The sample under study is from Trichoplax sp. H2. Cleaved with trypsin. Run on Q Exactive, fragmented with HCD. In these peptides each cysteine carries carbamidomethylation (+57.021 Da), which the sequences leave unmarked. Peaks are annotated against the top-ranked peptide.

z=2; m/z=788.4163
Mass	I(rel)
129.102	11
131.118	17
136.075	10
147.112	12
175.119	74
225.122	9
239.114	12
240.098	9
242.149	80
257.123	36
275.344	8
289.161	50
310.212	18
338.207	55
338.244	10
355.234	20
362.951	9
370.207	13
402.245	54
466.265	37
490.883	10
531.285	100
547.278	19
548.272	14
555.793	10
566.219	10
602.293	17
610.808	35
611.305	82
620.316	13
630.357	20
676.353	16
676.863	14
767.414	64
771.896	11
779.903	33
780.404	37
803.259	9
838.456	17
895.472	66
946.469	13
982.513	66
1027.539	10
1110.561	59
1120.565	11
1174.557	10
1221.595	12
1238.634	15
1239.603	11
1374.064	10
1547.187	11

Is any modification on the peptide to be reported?
Yes, report cyclisation to pyroglutamate on the N-terminus.

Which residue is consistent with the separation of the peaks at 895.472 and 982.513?
The spacing comes out at 87.041. That corresponds to serine (S), residue mass 87.032.

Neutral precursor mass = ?
1574.818 Da; that is (m/z − 1.00728) times 2.

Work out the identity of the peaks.
175.119 y1 | 289.161 y2 | 402.245 y3 | 531.285 y4 | 630.357 y5 | 767.414 y6 | 838.456 y7 | 895.472 y8 | 982.513 y9 | 1110.561 y10 | 555.793 y10++ | 1238.634 y11 | 676.353 y12++ | 225.122 b2 | 338.207 b3 | 466.265 b4 | 946.469 b9 | 547.278 y10-NH3++ | 1221.595 y11-NH3 | 610.808 y11-H2O++ | 611.305 y11-NH3++ | 1027.539 b10-H2O | 310.212 a3 | 779.903 precursor-NH3++ | 242.149 int(IQ) | 257.123 int(QQ) | 355.234 int(IIQ) | 370.207 int(IQQ) | 780.404 precursor-NH3++ iso1

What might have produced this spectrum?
{"(-17.03)-QIIQQSGAHVELNR": "99%"}

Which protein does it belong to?
K Homology domain-containing protein (TRIADDRAFT_53440, B3RP85, Trichoplax adhaerens), residues 404 to 417.